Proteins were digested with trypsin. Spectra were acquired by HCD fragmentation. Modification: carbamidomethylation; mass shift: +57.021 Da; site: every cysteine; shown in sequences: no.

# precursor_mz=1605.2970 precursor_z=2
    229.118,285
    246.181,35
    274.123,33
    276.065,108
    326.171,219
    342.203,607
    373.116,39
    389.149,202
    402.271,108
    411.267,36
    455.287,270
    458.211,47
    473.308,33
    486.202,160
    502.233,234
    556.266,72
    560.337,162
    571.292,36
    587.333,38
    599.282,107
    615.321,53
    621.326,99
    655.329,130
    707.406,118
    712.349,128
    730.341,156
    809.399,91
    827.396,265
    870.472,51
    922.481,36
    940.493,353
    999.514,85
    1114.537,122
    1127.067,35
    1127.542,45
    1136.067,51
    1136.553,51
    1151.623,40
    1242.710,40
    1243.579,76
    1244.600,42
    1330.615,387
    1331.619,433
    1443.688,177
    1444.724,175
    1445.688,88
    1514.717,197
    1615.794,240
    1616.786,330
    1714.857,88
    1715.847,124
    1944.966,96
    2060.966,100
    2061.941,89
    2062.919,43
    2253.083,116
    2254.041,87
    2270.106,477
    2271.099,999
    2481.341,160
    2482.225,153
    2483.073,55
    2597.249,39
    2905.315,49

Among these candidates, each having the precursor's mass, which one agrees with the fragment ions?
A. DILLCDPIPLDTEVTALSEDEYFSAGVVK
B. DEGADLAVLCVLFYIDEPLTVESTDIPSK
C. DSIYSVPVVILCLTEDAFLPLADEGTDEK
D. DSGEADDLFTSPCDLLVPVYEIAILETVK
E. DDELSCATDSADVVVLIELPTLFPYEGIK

Select A (DILLCDPIPLDTEVTALSEDEYFSAGVVK). Count the b and y ions that match: 23 for A, 0 for B, 0 for C, 1 for D and 0 for E.

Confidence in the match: almost certain
Marked peaks: 2271.099 y21 iso1 | 342.203 b3 | 2270.106 y21 | 1331.619 y12 iso1 | 1330.615 y12 | 940.493 b8 | 1616.786 y15 iso1 | 229.118 b2 | 455.287 b4 | 827.396 b7 | 1615.794 y15 | 502.233 LLCD internal | 326.171 DPI internal | 389.149 LCD internal | 1514.717 y14 | 1443.688 y13 | 560.337 y6 | 486.202 LCDP internal | 730.341 b6 | 655.329 PLDTEV internal | 1715.847 y16 iso1 | 1114.537 y10 | 707.406 y7 | 2253.083 y21-NH3 | 276.065 CD internal | 402.271 y4 | 1944.966 y18 | 809.399 b7-H2O | 1714.857 y16 | 999.514 y9 | 1243.579 y11 | 615.321 b5 | 870.472 y8 | 373.116 CDP internal | 922.481 b8-H2O | 246.181 y2 | 473.308 y5 | 274.123 LC internal